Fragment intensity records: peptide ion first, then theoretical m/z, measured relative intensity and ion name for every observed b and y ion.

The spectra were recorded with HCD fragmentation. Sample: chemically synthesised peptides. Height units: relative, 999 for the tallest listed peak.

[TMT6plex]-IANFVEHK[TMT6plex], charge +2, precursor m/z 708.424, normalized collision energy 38
343.2543  809 b1; 376.2757  949 y1; 414.2914  519 b2; 501.7821  10 y6²⁺; 513.3347  999 y2;
520.7900  20 b7²⁺; 528.3343  619 b3; 537.3007  30 y7²⁺; 642.3773  470 y3; 675.4027  509 b4;
741.4457  260 y4; 774.4711  350 b5; 888.5141  160 y5; 903.5137  440 b6; 1002.5570  130 y6;
1040.5726  120 b7; 1073.5941  260 y7

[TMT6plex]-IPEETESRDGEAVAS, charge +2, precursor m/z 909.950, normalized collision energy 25
343.2543  999 b1; 643.8250  166 b9²⁺; 821.9097  166 b13²⁺; 857.4283  166 b14²⁺; 1476.6449  166 y14

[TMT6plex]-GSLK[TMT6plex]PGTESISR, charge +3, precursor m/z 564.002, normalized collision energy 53
175.1190  999 y1; 262.1510  180 y2; 287.1917  310 b1; 374.2237  829 b2; 375.2350  180 y3;
422.7865  410 b4²⁺; 462.2671  330 y4; 487.3078  420 b3; 499.8236  150 b6²⁺; 550.3474  60 b7²⁺;
591.3097  50 y5; 602.3484  20 y9²⁺; 614.8687  80 b8²⁺; 692.3574  30 y6; 749.3788  70 y7;
846.4316  250 y8

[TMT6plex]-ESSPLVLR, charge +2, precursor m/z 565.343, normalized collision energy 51
175.1190  709 y1; 288.2030  80 y2; 359.2128  280 b1; 387.2714  40 y3; 446.2448  340 b2;
500.3555  20 y4; 533.2769  999 b3; 597.4083  70 y5; 630.3297  80 b4; 684.4403  20 y6;
743.4137  180 b5; 771.4723  50 y7

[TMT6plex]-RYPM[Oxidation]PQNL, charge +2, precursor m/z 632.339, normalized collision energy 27
246.1448  130 y2; 386.2713  160 b1; 397.2151  200 b4²⁺; 445.7414  100 b5²⁺; 471.2562  859 y4;
509.7707  460 b6²⁺; 549.3347  320 b2; 566.7922  999 b7²⁺; 715.3444  260 y6; 793.4228  430 b4;
878.4077  100 y7

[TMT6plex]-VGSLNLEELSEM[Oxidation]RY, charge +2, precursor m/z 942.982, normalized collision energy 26
329.2386  999 b1; 338.1823  80 y2; 386.2601  220 b2; 473.2921  230 b3; 485.2177  699 y3;
586.3762  320 b4; 614.2603  50 y4; 700.4191  220 b5; 701.2923  150 y5; 750.3560  150 y12²⁺;
813.5032  250 b6; 814.3763  350 y6; 852.4454  559 b13²⁺; 1071.5884  370 b8; 1271.7045  90 b10;
1556.7261  80 y13

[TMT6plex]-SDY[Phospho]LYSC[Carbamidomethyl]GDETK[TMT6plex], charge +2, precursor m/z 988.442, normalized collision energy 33
317.2022  270 b1; 376.2757  979 y1; 432.2292  969 b2; 477.3234  430 y2; 606.3660  999 y3;
675.2589  370 b3; 721.3929  140 y4; 778.4144  400 y5; 788.3429  410 b4; 938.4451  270 y6;
951.4062  440 b5; 1025.4771  799 y7; 1038.4382  130 b6; 1188.5404  320 y8; 1301.6245  240 y9;
1370.5173  390 b9

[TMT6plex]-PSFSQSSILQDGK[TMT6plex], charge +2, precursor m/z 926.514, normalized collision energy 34
376.2757  220 y1; 414.2550  150 b2; 433.2972  999 y2; 548.3242  160 y3; 561.3234  120 b3;
648.3555  120 b4; 676.3827  120 y4; 776.4140  120 b5; 789.4668  250 y5; 863.4460  100 b6;
902.5508  70 y6; 950.4781  140 b7; 989.5829  70 y7; 1063.5621  150 b8; 1076.6149  80 y8;
1176.6462  80 b9; 1204.6735  30 y9; 1291.7056  60 y10; 1304.7048  50 b10; 1419.7317  170 b11

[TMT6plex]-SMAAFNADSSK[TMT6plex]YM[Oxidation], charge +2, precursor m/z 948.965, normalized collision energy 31
317.2022  500 b1; 448.2427  583 b2; 519.2798  833 b3; 590.3170  916 b4; 737.3854  500 b5;
784.9108  999 b11²⁺; 851.4283  333 b6; 860.4385  416 y5; 866.4424  999 b12²⁺; 922.4654  250 b7;
975.4655  83 y6; 1037.4923  666 b8; 1160.5455  83 y8; 1307.6139  83 y9

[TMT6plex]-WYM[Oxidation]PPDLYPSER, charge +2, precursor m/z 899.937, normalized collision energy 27
175.1190  350 y1; 304.1616  30 y2; 391.1936  20 y3; 416.2495  549 b1; 488.2463  270 y4;
537.2667  70 y9²⁺; 579.3129  430 b2; 651.3097  80 y5; 726.3483  500 b3; 764.3937  999 y6;
823.4010  20 b4; 879.4207  60 y7; 976.4734  50 y8; 1035.4807  340 b6; 1073.5262  500 y9;
1148.5648  50 b7; 1220.5616  40 y10; 1311.6282  80 b8; 1383.6249  70 y11; 1624.7555  20 b11

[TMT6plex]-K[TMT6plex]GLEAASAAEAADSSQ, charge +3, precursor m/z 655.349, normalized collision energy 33
147.0764  400 y1; 234.1084  260 y2; 294.2177  30 b1²⁺; 321.1405  30 y3; 443.7917  60 b4²⁺;
479.3103  40 b5²⁺; 514.8289  80 b6²⁺; 558.3448  190 b7²⁺; 593.8635  450 b8²⁺; 629.3820  619 b9²⁺;
693.9033  999 b10²⁺; 729.4219  440 b11²⁺; 764.9404  160 b12²⁺; 822.4539  360 b13²⁺; 865.9699  60 b14²⁺

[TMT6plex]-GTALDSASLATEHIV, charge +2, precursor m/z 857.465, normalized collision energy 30
231.1703  30 y2; 287.1917  20 b1; 368.2292  230 y3; 388.2393  20 b2; 459.2765  40 b3;
497.2718  40 y4; 514.2745  260 y10²⁺; 572.3605  60 b4; 598.3195  30 y5; 687.3875  190 b5;
742.3831  999 b13²⁺; 774.4195  50 b6; 782.4407  20 y7; 798.9252  500 b14²⁺; 845.4566  100 b7;
932.4886  160 b8; 1027.5419  80 y10; 1045.5728  100 b9; 1116.6099  150 b10; 1217.6575  110 b11;
1346.7001  370 b12